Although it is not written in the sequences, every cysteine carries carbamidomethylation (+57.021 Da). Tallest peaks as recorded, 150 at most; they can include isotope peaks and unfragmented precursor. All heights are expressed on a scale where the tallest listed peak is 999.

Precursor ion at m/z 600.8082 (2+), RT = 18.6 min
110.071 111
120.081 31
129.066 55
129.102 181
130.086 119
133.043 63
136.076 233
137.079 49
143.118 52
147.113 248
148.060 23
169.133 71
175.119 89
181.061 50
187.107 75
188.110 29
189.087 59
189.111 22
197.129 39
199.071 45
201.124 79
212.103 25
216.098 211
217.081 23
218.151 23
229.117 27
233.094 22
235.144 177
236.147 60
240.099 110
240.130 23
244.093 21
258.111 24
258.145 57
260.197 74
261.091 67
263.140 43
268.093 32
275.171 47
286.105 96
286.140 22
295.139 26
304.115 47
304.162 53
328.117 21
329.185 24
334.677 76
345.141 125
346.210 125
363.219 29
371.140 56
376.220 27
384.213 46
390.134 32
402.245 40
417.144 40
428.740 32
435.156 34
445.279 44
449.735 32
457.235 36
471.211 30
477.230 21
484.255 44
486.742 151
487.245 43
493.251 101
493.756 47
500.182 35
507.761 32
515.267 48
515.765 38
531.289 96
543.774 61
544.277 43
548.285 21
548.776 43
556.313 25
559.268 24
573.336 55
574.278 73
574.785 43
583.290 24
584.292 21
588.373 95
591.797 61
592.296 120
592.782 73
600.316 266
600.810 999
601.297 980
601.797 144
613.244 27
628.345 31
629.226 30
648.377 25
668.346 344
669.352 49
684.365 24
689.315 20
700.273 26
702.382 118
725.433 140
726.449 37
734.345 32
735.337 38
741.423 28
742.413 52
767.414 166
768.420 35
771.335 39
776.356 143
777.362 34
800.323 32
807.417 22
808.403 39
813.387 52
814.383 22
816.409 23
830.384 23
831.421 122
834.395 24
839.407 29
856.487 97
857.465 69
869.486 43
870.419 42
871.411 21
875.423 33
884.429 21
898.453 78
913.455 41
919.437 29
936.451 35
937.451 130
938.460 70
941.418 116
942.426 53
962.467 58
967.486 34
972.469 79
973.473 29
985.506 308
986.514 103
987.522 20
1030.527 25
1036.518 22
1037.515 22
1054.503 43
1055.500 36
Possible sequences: {"SQEMHSLQLK": 0.99}
Modified residues: none
Calculated monoisotopic mass: 1199.5969 Da
Mass error: +4.2 ppm
Share of listed intensity explained: 31%
Bonds covered: 7 of 9
Taxon: Mus musculus
Order not fixed by the main ion series: S1-Q2, L7-Q8
Interpreted peaks: 147.11 is y1, 260.20 is y2, 588.37 is y5, 725.43 is y6, 363.22 is y6++, 428.74 is y7++, 985.51 is y8, 216.10 is b2, 345.14 is b3, 613.24 is b5, 700.27 is b6, 941.42 is b8, 471.21 is b8++, 1054.50 is b9, 129.10 is y1-H2O, 130.09 is y1-NH3, 484.26 is y8-H2O++, 548.29 is y9-H2O++, 548.78 is y9-NH3++, 199.07 is b2-NH3, 328.12 is b3-NH3, 591.80 is parent-H2O++, 592.30 is parent-NH3++, 600.81 is parent++, 329.19 is SLQ internal, 110.07 is immonium H, 942.43 is b8 isotope, 986.51 is y8 isotope, 987.52 is y8 2nd isotope, 1055.50 is b9 isotope

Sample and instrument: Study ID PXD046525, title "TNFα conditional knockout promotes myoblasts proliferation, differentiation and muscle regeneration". The sample was taken from Mus musculus. Sample conditions: material: primary myoblasts; genotype: floxed control (Tnf flox); time: 2 days differentiation; extract: cytoplasmic protein fraction. The peptides result from digestion with trypsin. Fragment spectra were generated by HCD and measured on Orbitrap Exploris 480.